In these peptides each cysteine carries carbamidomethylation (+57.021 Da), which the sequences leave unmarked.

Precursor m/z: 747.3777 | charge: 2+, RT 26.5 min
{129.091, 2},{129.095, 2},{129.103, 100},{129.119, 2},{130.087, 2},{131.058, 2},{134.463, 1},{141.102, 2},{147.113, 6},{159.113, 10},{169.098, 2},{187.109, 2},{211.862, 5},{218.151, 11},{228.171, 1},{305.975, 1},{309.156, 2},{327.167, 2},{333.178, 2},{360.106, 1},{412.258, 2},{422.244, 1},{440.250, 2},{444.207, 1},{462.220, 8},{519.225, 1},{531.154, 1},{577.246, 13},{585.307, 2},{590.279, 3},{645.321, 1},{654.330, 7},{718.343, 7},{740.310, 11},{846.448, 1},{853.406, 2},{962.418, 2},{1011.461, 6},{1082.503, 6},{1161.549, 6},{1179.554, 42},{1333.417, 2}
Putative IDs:
* SVKPAGTIYN(deam)EDAK, probability 0.99
PTMs: deamidation on N10 | Chemical formula: C65H104N16O24 | Calculated monoisotopic mass: 1492.7409 Da | Precursor mass error: -0.1 ppm | Share of listed intensity explained: 88% | Bonds covered: 11 of 13 | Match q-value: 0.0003
Peaks accounted for:
| m/z | ion |
|---|---|
| 147.113 | y1 |
| 218.151 | y2 |
| 333.178 | y3 |
| 462.220 | y4 |
| 577.246 | y5 |
| 740.310 | y6 |
| 853.406 | y7 |
| 1011.461 | y9 |
| 1082.503 | y10 |
| 1179.554 | y11 |
| 590.279 | y11^2 |
| 654.330 | y12^2 |
| 187.109 | b2 |
| 412.258 | b4 |
| 129.103 | y1-H2O |
| 130.087 | y1-NH3 |
| 444.207 | y4-H2O |
| 1161.549 | y11-H2O |
| 645.321 | y12-H2O^2 |
| 169.098 | b2-H2O |
| 159.113 | a2 |
| 228.171 | VK internal |
| 327.167 | PAGT internal |
| 360.106 | N(deam)ED internal |
| 440.250 | PAGTI internal |

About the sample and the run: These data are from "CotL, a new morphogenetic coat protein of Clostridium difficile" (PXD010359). Taxon: Clostridioides difficile 630. Experimental condition: strain: 630; material: spores; extract: total spore proteins, urea 8 M. The peptides result from digestion with trypsin. The spectra come from Q Exactive HF, and fragmentation was by HCD.